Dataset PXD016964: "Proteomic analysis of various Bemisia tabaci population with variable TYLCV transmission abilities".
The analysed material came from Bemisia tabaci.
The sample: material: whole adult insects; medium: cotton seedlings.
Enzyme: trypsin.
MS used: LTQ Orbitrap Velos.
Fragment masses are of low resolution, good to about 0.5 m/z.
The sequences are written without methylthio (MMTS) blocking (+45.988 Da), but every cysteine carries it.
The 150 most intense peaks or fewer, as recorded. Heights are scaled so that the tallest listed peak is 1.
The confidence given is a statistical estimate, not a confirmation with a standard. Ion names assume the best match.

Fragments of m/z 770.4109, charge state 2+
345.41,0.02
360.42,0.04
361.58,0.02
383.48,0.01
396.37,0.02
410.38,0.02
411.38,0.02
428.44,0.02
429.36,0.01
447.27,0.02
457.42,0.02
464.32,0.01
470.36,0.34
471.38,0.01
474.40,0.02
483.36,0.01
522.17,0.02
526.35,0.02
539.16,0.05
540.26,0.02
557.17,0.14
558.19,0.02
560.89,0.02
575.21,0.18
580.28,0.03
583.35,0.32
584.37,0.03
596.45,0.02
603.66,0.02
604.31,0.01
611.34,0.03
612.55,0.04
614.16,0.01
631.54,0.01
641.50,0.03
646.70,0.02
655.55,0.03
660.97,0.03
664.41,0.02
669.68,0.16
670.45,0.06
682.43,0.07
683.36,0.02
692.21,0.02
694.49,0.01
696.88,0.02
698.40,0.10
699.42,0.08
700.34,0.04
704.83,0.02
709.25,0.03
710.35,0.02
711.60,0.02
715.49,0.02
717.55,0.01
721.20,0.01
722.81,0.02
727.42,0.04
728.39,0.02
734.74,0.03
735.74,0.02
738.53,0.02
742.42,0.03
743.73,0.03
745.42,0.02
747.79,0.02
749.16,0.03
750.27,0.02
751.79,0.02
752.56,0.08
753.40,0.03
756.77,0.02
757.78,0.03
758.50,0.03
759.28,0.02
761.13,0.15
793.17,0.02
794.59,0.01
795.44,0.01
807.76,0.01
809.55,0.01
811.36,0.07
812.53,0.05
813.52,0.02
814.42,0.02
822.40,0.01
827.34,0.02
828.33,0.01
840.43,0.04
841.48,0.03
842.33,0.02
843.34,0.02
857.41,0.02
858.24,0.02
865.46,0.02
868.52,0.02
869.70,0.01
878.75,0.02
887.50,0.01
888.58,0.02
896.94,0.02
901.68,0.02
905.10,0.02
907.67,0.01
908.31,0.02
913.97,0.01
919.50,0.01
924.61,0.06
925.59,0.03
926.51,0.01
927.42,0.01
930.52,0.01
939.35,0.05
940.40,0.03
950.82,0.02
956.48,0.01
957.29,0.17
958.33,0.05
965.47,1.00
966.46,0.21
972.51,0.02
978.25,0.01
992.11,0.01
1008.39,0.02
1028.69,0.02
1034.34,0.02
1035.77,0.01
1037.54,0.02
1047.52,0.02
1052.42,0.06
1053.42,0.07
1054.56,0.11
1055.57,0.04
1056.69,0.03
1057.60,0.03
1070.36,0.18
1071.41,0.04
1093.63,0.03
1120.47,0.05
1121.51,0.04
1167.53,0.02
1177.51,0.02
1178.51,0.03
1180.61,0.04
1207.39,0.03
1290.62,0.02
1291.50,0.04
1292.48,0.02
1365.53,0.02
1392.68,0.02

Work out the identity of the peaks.
| m/z | ion |
|---|---|
| 447.27 | b4 |
| 470.36 | y4 |
| 471.38 | y4 M+1 |
| 557.17 | b5-H2O |
| 575.21 | b5 |
| 583.35 | y5 |
| 584.37 | y5 M+1 |
| 682.43 | y6 |
| 683.36 | y6 M+1 |
| 761.13 | p-H2O(2+) |
| 840.43 | b7-H2O |
| 868.52 | y7 |
| 869.70 | y7 M+1 |
| 939.35 | b8-H2O |
| 957.29 | b8 |
| 958.33 | b8 M+1 |
| 965.47 | y8 |
| 966.46 | y8 M+1 |
| 1052.42 | b9-H2O |
| 1053.42 | b9-NH3 |
| 1070.36 | b9 |
| 1071.41 | b9 M+1 |
| 1093.63 | y9 |
| 1180.61 | y10 |
| 1365.53 | b12 |

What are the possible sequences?
TEESQPWVLPVVR (confidence 99%)